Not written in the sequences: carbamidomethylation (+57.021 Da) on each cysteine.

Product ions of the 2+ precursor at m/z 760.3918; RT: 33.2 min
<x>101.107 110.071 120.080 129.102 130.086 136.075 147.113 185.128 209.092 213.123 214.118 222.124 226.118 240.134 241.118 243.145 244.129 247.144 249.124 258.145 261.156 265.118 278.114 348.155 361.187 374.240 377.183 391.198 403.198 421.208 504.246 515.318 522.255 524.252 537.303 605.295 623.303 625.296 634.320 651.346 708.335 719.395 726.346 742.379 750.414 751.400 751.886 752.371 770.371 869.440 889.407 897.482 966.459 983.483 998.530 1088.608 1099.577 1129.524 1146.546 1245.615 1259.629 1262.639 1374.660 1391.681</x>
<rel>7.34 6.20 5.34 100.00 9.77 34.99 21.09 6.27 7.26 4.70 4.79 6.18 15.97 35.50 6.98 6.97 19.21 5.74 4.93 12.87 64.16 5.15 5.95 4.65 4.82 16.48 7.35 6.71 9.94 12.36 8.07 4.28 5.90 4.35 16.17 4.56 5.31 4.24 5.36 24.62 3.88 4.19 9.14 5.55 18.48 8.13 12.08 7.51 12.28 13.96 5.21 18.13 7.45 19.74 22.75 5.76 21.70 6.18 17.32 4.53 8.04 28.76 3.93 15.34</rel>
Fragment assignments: 147.113 [y1]; 261.156 [y2]; 374.240 [y3]; 537.303 [y4]; 651.346 [y5]; 750.414 [y6]; 897.482 [y7]; 998.530 [y8]; 1099.577 [y9]; 1262.639 [y10]; 1391.681 [y11]; 258.145 [b2]; 421.208 [b3]; 522.255 [b4]; 623.303 [b5]; 770.371 [b6]; 869.440 [b7]; 983.483 [b8]; 1146.546 [b9]; 1259.629 [b10]; 129.102 [y1-H2O]; 130.086 [y1-NH3]; 243.145 [y2-H2O]; 244.129 [y2-NH3]; 634.320 [y5-NH3]; 1245.615 [y10-NH3]; 1374.660 [y11-NH3]; 240.134 [b2-H2O]; 241.118 [b2-NH3]; 403.198 [b3-H2O]; 504.246 [b4-H2O]; 605.295 [b5-H2O]; 966.459 [b8-NH3]; 1129.524 [b9-NH3]; 101.107 [a1]; 742.379 [a6]; 751.886 [prec-NH3²⁺]; 214.118 [int. VN]; 247.144 [int. FV]; 249.124 [int. TF]; 265.118 [int. YT]; 278.114 [int. NY]; 361.187 [int. FVN]; 377.183 [int. VNY]; 391.198 [int. NYI]; 524.252 [int. FVNY]; 120.080 [imm. F]; 136.075 [imm. Y]
Interpretation: KEYTTFVNYINK, 0.99
Mods: none
Molecular formula: C71H106N16O21
Precursor error: -1.8 ppm
Backbone bonds with an ion: 11 of 11
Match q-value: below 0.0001
From protein: ATP-dependent zinc metalloprotease FtsH (ftsH, A0A2G9IGA4)
Organism: Prevotella intermedia

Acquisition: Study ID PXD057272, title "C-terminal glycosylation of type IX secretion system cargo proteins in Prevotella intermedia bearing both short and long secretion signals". Taxonomy: Prevotella intermedia ATCC 25611 = DSM 20706. Proteins were proteolysed with trypsin. The peptides were measured on Orbitrap Fusion Lumos.